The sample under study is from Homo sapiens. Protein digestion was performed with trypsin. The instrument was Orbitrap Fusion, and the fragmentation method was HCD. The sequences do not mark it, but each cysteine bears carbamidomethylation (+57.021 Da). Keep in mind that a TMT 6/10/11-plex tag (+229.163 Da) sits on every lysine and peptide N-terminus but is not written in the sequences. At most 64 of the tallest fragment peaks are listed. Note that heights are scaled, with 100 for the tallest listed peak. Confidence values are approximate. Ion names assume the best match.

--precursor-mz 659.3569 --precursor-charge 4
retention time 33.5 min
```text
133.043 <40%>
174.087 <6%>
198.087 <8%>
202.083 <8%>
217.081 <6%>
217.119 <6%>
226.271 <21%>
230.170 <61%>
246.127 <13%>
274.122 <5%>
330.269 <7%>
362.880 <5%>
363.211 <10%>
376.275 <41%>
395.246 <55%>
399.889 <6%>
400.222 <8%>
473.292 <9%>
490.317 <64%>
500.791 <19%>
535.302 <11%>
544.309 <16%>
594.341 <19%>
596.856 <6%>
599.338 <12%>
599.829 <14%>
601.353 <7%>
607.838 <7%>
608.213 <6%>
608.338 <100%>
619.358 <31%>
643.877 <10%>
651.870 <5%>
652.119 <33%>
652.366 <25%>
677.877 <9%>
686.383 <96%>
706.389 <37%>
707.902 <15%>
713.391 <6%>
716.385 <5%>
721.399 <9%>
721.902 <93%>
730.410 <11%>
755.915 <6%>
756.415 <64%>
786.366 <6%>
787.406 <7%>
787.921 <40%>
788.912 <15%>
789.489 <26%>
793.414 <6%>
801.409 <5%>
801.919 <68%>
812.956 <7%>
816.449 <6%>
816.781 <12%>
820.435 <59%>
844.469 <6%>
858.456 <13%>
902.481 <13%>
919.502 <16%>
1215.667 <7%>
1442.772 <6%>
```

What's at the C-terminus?
Lysine (K)

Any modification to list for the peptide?
None to report.

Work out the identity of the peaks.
{"376.275": "y1+", "490.317": "y2+", "619.358": "y3+", "706.389": "y4+", "820.435": "y5+", "919.502": "y6+", "789.489": "b3+", "395.246": "b3++", "500.791": "b5++", "544.309": "b6++", "1215.667": "b7+", "608.338": "b7++", "686.383": "b9++", "721.902": "b10++", "801.919": "b11++", "858.456": "b12++", "473.292": "y2-NH3+", "601.353": "y3-H2O+", "902.481": "y6-NH3+", "535.302": "b6-H2O++", "599.338": "b7-H2O++", "599.829": "b7-NH3++", "677.877": "b9-NH3++", "713.391": "b10-NH3++", "174.087": "internal-NS-CO", "202.083": "internal-NS", "217.081": "internal-SE", "246.127": "internal-CI-CO", "274.122": "internal-CI", "133.043": "immonium C(cam)", "230.170": "intact tag"}

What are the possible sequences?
{"SKDPNSQVGACIVNSENK": 0.99}

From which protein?
Deoxycytidylate deaminase (DCTD, P32321), residues 30 to 47.